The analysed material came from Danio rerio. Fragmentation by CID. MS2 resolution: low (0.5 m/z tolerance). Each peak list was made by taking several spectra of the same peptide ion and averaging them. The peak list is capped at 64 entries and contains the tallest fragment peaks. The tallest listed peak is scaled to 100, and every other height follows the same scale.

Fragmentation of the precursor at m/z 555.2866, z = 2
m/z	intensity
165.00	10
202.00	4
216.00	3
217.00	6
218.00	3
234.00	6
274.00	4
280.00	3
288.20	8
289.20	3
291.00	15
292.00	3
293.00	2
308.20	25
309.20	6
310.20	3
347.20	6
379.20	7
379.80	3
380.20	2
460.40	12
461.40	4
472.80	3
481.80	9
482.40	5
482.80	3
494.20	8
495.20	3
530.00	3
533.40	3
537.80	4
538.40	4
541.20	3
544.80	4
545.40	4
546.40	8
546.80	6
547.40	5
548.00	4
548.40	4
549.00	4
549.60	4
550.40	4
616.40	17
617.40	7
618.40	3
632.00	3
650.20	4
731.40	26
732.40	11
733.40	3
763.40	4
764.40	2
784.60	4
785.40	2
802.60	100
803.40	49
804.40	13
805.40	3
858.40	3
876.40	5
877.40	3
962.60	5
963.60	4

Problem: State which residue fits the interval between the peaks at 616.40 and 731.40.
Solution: Observed 115.00, residue mass 115.03, matched to aspartate (D).

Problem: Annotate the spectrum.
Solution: 347.20 is y3 +LSK, 460.40 is y4 +L, 616.40 is y6 +GV, 731.40 is y7 +D, 802.60 is y8 +A, 962.60 is y9 +C[Carbamidomethyl], 481.80 is y9^2, 308.20 is b2 +FC[Carbamidomethyl], 379.20 is b3 +A, 494.20 is b4 +D, 650.20 is b6 +GV, 763.40 is b7 +L, 876.40 is b8 +L, 858.40 is b8-H2O, 546.40 is prec-H2O^2, 461.40 is y4 M+1, 495.20 is b4 M+1, 617.40 is y6 M+1, 732.40 is y7 M+1, 803.40 is y8 M+1, 877.40 is b8 M+1

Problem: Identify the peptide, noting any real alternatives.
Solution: FC[Carbamidomethyl]ADGVLLSK - 99%